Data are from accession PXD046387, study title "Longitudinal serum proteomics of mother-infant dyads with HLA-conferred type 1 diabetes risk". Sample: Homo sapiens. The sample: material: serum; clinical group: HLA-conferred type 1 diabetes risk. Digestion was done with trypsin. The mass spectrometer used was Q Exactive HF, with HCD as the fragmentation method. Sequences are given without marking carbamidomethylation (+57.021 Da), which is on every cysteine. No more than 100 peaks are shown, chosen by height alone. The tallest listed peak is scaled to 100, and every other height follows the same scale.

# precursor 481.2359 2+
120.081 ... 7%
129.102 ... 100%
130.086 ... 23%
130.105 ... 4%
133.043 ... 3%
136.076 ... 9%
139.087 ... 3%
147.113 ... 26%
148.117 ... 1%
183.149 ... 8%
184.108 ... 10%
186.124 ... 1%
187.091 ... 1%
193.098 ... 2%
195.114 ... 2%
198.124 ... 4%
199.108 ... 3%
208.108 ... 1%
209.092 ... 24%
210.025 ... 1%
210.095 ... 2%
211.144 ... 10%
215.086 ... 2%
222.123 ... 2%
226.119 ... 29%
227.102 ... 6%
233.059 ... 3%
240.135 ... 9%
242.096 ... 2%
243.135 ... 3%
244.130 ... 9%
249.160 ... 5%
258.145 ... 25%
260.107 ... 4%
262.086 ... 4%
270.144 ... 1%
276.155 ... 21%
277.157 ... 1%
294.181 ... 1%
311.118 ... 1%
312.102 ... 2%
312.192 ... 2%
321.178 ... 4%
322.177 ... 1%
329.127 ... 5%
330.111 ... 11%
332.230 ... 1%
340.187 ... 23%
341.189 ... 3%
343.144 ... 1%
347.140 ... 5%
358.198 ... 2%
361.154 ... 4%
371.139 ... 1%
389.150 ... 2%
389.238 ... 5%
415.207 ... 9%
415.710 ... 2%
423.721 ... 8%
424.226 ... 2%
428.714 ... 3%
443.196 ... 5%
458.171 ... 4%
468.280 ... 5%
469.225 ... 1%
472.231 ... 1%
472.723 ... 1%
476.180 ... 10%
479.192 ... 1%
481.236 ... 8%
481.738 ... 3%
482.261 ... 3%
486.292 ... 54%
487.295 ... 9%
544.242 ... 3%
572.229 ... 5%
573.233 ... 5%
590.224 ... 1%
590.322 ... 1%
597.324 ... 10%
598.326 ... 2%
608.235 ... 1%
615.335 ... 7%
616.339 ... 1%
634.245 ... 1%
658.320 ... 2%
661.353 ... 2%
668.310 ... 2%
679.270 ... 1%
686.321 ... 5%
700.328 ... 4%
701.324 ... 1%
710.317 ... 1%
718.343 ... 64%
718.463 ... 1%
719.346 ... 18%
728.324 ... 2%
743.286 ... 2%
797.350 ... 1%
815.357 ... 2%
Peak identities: none made
Rank 1: not identified